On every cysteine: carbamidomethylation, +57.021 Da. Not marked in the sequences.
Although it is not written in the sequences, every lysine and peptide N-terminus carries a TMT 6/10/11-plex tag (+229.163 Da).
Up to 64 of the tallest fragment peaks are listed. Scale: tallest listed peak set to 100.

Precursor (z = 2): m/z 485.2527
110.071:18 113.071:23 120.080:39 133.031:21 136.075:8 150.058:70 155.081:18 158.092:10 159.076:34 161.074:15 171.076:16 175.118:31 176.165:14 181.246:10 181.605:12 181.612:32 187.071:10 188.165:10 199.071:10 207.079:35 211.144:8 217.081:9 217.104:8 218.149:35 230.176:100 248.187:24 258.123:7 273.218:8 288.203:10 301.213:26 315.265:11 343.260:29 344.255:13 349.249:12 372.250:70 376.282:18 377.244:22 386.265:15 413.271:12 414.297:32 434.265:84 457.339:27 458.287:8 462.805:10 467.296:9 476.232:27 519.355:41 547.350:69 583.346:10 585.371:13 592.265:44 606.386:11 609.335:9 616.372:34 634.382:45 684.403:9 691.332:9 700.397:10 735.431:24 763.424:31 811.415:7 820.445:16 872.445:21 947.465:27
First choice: FGISEGM 98%
Formula: C40[13C]4H69N8[15N]O13S | Backbone bonds with an ion: 6 of 6 | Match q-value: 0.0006 | Source protein: Methionine--tRNA ligase (metG, Q8X7E7) | Residues: 644-650 | Protein's organism: Escherichia coli | Precursor neutral mass: 968.491 Da | Specificity: one end was not made by the enzyme | Order not shown by the fragments: none
What each peak is: 120.080: imm. F, 150.058: y1, 207.079: y2, 349.249: a1, 377.244: b1, 434.265: b2, 519.355: a3, 547.350: b3, 606.386: a4, 616.372: b4-H2O, 634.382: b4, 735.431: a5, 763.424: b5, 820.445: b6

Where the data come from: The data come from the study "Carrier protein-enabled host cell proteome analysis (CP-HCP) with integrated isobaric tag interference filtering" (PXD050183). Species: Escherichia coli. Sample details: strain: DH5-alpha; material: cell lysate digest; medium: LB broth. Enzymatic digestion was performed using trypsin. Instrument: Orbitrap Fusion; fragmentation: HCD.